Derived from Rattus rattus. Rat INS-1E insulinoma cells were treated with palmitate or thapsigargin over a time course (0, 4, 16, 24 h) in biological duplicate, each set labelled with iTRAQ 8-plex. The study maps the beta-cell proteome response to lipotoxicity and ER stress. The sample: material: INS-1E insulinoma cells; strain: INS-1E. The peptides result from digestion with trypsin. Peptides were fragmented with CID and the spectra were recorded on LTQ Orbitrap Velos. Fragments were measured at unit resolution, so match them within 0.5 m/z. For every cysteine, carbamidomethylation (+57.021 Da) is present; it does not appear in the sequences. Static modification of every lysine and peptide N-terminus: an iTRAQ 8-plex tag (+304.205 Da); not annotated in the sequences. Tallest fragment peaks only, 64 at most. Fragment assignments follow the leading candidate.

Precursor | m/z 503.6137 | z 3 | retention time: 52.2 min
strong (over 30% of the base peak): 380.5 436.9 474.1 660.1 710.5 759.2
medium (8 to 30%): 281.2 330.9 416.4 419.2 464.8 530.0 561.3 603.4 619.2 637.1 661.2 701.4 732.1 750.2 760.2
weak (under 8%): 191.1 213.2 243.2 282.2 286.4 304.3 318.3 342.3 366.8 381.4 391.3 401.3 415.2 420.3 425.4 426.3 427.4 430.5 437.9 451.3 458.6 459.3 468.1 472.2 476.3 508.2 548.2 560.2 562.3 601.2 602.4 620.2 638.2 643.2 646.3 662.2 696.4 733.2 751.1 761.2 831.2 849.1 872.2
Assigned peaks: 191.1 is y2, 637.1 is y6, 750.2 is y7, 419.2 is b2, 561.3 is b4, 281.2 is b4(2+), 759.2 is b6, 380.5 is b6(2+), 436.9 is b7(2+), 530.0 is b9(2+), 603.4 is b10(2+), 710.5 is b12(2+), 619.2 is y6-H2O, 732.1 is y7-H2O, 472.2 is b3-H2O, 701.4 is b12-H2O(2+), 660.1 is b11(2+) or b5, 420.3 is b2 M+1, 562.3 is b4 M+1, 620.2 is y6-H2O M+1, 638.2 is y6 M+1, 733.2 is y7-H2O M+1, 751.1 is y7 M+1, 760.2 is b6 M+1
Best match: GGAAVVLEGM(+15.99)LTA [confident, 99%]
Modifications: oxidation on M10 | Formula: C58[13C]7H113N16[15N]O21S | Matched intensity: 66% | Precursor neutral mass: 1507.819 Da